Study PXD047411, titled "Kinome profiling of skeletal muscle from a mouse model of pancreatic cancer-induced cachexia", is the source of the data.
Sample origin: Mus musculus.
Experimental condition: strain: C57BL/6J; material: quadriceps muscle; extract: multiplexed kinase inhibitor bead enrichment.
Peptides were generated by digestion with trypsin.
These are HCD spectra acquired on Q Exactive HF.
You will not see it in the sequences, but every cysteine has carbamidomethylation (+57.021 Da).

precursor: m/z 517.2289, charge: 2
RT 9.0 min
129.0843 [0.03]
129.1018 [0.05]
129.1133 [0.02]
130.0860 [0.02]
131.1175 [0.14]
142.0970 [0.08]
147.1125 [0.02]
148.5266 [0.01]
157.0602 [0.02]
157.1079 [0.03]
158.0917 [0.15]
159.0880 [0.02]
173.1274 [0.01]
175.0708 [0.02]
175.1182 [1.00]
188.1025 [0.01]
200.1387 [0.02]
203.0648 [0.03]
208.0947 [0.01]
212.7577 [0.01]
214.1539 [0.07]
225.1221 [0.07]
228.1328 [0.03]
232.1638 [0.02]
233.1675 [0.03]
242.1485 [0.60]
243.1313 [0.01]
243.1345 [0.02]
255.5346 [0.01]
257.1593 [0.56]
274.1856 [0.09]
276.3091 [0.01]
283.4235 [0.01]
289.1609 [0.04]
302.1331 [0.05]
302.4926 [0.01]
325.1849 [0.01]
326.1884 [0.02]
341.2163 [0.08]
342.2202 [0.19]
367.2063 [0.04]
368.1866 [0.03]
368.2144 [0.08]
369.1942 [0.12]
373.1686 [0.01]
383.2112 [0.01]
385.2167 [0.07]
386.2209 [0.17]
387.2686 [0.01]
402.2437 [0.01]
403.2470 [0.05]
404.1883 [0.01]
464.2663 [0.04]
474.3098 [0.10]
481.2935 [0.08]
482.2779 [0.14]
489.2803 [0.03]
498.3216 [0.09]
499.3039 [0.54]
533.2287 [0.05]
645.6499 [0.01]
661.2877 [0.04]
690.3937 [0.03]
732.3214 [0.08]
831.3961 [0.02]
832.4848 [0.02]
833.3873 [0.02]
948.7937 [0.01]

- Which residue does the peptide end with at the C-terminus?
  Arginine [R].

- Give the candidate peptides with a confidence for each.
  SDVAQEDGGR [0.99]

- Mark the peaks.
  {"R immonium": 129.11, "y1-H2O": 157.11, "y1-NH3": 158.09, "a2": 175.07, "y1": 175.12, "b2": 203.06, "y3": 289.16, "b3": 302.13, "b4": 373.17, "y4": 404.19, "y5": 533.23, "y6": 661.29, "y7": 732.32, "y8": 831.40}

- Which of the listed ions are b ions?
  b2, b3 and b4.